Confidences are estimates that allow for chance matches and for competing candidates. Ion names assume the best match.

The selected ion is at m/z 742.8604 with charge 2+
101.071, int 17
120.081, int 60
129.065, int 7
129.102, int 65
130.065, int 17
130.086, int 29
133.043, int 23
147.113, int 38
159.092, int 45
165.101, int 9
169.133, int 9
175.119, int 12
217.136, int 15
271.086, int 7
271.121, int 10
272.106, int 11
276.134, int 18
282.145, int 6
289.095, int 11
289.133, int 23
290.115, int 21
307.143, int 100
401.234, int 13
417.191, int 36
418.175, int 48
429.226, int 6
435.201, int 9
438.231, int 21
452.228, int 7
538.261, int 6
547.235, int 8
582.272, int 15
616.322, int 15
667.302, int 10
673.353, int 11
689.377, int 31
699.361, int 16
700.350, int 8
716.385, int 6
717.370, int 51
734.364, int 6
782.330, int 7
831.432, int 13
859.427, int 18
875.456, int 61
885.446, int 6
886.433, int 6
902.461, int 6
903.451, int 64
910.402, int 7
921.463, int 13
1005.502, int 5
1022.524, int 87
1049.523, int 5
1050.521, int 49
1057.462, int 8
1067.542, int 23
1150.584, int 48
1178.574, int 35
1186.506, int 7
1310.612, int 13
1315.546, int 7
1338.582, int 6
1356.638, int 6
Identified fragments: [(307.143, "y2"), (1022.524, "a8"), (129.102, "y1-H2O"), (903.451, "b7"), (875.456, "a7"), (120.081, "F immonium"), (717.370, "b6"), (1050.521, "b8"), (418.175, "y3-NH3"), (1150.584, "a9"), (159.092, "W immonium"), (147.113, "y1"), (417.191, "y3-H2O"), (1178.574, "b9"), (689.377, "a6"), (130.086, "y1-NH3"), (133.043, "C(cam) immonium"), (289.133, "y2-H2O"), (290.115, "y2-NH3"), (276.134, "int FQ"), (101.071, "Q immonium"), (699.361, "b6-H2O"), (582.272, "y4"), (616.322, "b5"), (217.136, "a2"), (401.234, "b3"), (289.095, "int QC(cam)"), (435.201, "y3"), (700.350, "b6-NH3"), (452.228, "b7++"), (886.433, "b7-NH3"), (885.446, "b7-H2O")]
Proposed sequence: IMRTNTWFQC(cam)K
Match confidence: 99%
Close rivals: nothing close
Modified residues: carbamidomethylation on C10 | Chemical formula: C65H101N19O17S2 | Theoretical neutral mass: 1483.7064 Da | Matched intensity: 78% | Bond coverage: 7 of 10 | Precursor neutral mass: 1483.706 Da | Residues whose order the peaks leave open: I1-R3, T4-N5

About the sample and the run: Recorded for this sample: run type: standard. Fragment ions were generated by HCD. The peptides are synthetic standards.